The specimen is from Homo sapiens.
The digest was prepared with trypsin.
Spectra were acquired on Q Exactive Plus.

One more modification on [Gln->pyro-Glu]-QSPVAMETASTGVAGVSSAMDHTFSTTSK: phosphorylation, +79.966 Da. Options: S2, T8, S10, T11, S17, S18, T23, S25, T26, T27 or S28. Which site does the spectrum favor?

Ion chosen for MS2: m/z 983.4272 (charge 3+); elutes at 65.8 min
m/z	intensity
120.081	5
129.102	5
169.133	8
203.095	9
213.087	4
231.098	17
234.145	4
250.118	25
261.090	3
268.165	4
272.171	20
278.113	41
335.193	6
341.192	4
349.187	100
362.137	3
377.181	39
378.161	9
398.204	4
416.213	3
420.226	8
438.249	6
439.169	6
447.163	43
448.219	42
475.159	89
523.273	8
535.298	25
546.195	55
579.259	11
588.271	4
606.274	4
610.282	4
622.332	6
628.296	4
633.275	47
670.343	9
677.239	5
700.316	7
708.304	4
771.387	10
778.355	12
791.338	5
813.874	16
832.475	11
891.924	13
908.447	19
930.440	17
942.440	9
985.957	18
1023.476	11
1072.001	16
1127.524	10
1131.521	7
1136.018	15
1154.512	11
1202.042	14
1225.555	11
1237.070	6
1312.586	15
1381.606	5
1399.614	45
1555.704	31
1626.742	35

The assignment to S2 agrees with b4 at 475.159, b5 at 546.195 and y22^2 at 1072.001, while the assignment to T8 does not. A fit to b4 at 475.159, b5 at 546.195 and y20^2 at 985.957 is obtained with S2 and not with S10. Judged by b4 at 475.159, b5 at 546.195 and y20^2 at 985.957, the fit is to S2 and not to T11. The site is S2, and the peptide is written [Gln->pyro-Glu]-QS[Phospho]PVAMETASTGVAGVSSAMDHTFSTTSK.

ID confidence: 99%
Annotation:
120.081 imm. F
129.102 y1-18
213.087 int. ET-18
231.098 int. ET
234.145 y2
261.090 int. ME
268.165 int. PVA
278.113 b3-98
335.193 y3
362.137 int. MET
377.181 b4-98
447.163 a4
448.219 b5-98
475.159 b4
523.273 y5
546.195 b5
579.259 b6-98
670.343 y6
677.239 b6
700.316 y13^2
708.304 b7-98
771.387 y7
778.355 y15^2
813.874 y16^2
891.924 y18^2
908.447 y8
942.440 y19^2
985.957 y20^2
1023.476 y9
1072.001 y22^2
1127.524 y23-18^2
1154.512 y10
1202.042 y24^2
1225.555 y11
1312.586 y12
1381.606 y13-18
1399.614 y13
1555.704 y15
1626.742 y16